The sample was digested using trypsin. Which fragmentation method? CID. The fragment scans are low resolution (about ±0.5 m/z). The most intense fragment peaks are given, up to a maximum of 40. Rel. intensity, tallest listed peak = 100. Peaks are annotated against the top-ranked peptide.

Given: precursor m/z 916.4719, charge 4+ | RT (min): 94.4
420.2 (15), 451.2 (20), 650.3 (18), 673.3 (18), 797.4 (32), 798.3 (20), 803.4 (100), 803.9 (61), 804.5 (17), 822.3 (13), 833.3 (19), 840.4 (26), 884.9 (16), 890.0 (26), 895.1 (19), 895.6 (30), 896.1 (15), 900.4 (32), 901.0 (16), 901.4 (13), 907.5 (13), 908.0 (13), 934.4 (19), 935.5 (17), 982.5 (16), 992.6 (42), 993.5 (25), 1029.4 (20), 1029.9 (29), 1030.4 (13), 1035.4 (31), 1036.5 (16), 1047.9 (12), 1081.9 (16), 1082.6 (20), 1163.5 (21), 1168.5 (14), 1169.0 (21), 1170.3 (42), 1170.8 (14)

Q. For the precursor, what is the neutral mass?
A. 3661.858 Da [(m/z − 1.00728) × 4].

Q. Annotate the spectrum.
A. b1 at 420.2 | y5 at 650.3 | b4 at 673.3 | y6 at 797.4 | y6 13C at 798.3 | b9 2+ at 803.4 | b5 at 833.3 | y14 2+ at 901.0 | y7 at 934.4 | b12 2+ at 982.5 | y16 2+ at 1029.9 | y8 at 1035.4 | y8 13C at 1036.5 | y24 3+ at 1081.9 | y9 at 1163.5 | b15 2+ at 1169.0

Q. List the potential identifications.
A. [TMTpro]-DGPVC[Carbamidomethyl]LQVK[TMTpro]PC[Carbamidomethyl]TPEFYQTHFQLAYR, confident, 99%

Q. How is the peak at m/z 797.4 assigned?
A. The peak at m/z 797.4 is assigned to y6, which represents the last 6 residues (FQLAYR), charge 1+.